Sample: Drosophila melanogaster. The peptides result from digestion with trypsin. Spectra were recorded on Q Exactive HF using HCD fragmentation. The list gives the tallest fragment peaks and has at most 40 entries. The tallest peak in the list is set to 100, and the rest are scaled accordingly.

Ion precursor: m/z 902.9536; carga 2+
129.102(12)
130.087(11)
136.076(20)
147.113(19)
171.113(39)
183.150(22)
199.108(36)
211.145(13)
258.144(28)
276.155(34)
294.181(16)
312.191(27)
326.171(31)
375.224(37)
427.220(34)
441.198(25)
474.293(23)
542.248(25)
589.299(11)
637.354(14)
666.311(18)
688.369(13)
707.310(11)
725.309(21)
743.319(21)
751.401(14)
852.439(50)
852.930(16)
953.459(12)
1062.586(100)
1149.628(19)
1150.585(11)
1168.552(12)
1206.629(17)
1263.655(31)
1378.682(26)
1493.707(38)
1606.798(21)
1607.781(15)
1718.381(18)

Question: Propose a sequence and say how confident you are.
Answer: TPLDDGGSPITNYVVEK
Probability: 98%

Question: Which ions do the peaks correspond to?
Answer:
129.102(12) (y1-H2O)
130.087(11) (y1-NH3)
136.076(20) (immonium Y)
147.113(19) (y1)
171.113(39) (a2)
183.150(22) (internal-PL-CO)
199.108(36) (b2)
211.145(13) (internal-PL)
258.144(28) (y2-H2O)
276.155(34) (y2)
294.181(16) (b3-H2O)
312.191(27) (b3)
326.171(31) (internal-PLD)
375.224(37) (y3)
427.220(34) (b4)
441.198(25) (internal-PLDD)
474.293(23) (y4)
542.248(25) (b5)
589.299(11) (internal-PITNY)
637.354(14) (y5)
666.311(18) (unassigned)
688.369(13) (internal-PITNYV)
707.310(11) (unassigned)
725.309(21) (b8-H2O)
743.319(21) (b8)
751.401(14) (y6)
852.439(50) (y7)
852.930(16) (unassigned)
953.459(12) (b10)
1062.586(100) (y9)
1149.628(19) (y10)
1150.585(11) (unassigned)
1168.552(12) (b12)
1206.629(17) (y11)
1263.655(31) (y12)
1378.682(26) (y13)
1493.707(38) (y14)
1606.798(21) (y15)
1607.781(15) (unassigned)
1718.381(18) (unassigned)

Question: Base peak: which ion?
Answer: The m/z 1062.586 peak is y9, meaning the last 9 residues (PITNYVVEK), charge 1+.

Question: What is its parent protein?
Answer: Bent, isoform F (bt, D1YSG0), residues 6973 to 6989.

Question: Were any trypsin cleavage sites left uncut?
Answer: There are none.